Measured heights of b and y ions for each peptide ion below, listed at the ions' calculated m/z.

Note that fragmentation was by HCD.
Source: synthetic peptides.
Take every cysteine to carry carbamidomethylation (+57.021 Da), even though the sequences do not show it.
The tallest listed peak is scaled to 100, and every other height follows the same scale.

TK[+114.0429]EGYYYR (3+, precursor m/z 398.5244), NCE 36
175.119	62	y1
237.121	2	b3²⁺
251.126	2	y3²⁺
338.182	97	y2
344.193	4	b2
473.235	5	b3
501.246	100	y3
530.257	3	b4
664.309	14	y4
693.320	1	b5
721.330	29	y5
850.373	20	y6

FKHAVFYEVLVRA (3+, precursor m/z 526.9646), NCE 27
229.658	7	y4²⁺
246.156	10	y2
276.171	4	b2
279.192	7	y5²⁺
345.224	46	y3
365.705	17	b6²⁺
425.245	9	y7²⁺
447.237	21	b7²⁺
458.309	100	y4
484.267	7	b4
498.779	6	y8²⁺
511.758	49	b8²⁺
557.377	96	y5
561.293	26	b9²⁺
583.335	23	b5
617.835	6	b10²⁺
652.362	6	y11²⁺
686.420	67	y6
730.404	20	b6
745.419	6	b12²⁺
849.483	30	y7
893.467	9	b7
996.551	6	y8
1022.509	24	b8
1121.578	7	b9

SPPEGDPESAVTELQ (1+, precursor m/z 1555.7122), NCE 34
147.076	11	y1
185.092	58	b2
260.160	23	y2
282.145	14	b3
411.187	23	b4
468.209	23	b5
490.251	10	y4
583.236	100	b6
589.319	8	y5
809.331	48	b8
896.363	23	b9
967.400	60	b10
973.484	33	y9
1066.469	53	b11
1167.516	8	b12
1296.559	21	b13
1371.627	16	y13
1409.643	17	b14
1468.680	32	y14

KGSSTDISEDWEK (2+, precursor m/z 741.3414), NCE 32
147.113	62	y1
186.124	18	b2
273.156	9	b3
276.155	39	y2
360.188	7	b4
461.235	7	b5
462.235	72	y3
510.728	2	b10²⁺
576.262	39	b6
577.262	40	y4
605.267	13	y10²⁺
648.783	55	y11²⁺
668.289	5	b12²⁺
677.294	18	y12²⁺
689.346	34	b7
706.304	13	y5
776.378	11	b8
793.336	56	y6
905.421	16	b9
906.420	48	y7
1020.448	100	b10
1021.447	59	y8
1122.495	20	y9
1206.527	31	b11
1209.527	69	y10
1296.559	22	y11
1335.570	31	b12
1353.580	65	y12

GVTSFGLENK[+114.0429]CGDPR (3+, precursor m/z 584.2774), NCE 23
157.097	22	b2
258.145	12	b3
272.172	97	y2
423.698	2	y6²⁺
444.220	4	y4
480.719	4	y7²⁺
492.245	5	b5
545.241	6	y8²⁺
574.291	2	b10²⁺
601.783	5	y9²⁺
604.251	12	y5
630.294	35	y10²⁺
703.828	47	y11²⁺
740.330	11	b13²⁺
747.344	40	y12²⁺
797.868	100	y13²⁺
960.432	5	y7
1089.474	3	y8

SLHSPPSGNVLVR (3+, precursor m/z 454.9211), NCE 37
175.119	53	y1
201.123	4	b2
261.637	11	b5²⁺
274.187	55	y2
310.164	2	b6²⁺
338.182	25	b3
353.680	1	b7²⁺
387.271	100	y3
425.214	36	b4
486.340	34	y4
522.267	14	b5
600.383	16	y5
657.404	23	y6
744.436	20	y7
763.373	7	b8
841.489	2	y8
877.416	8	b9

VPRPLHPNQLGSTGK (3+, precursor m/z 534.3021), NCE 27
350.716	14	b6²⁺
449.235	7	y5
451.241	100	y9²⁺
456.264	7	b8²⁺
520.293	14	b9²⁺
562.320	7	y6
563.366	7	b5
690.378	14	y7
700.425	79	b6
804.421	7	y8
901.474	14	y9

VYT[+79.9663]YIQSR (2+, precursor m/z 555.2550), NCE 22
175.119	5	y1
262.151	20	y2
263.139	74	b2
333.682	1	y5²⁺
390.210	52	y3
444.153	31	b3
503.294	59	y4
505.721	52	y7²⁺
607.216	7	b4
666.357	48	y5
720.300	10	b5
847.371	100	y6
848.359	35	b6
1010.434	19	y7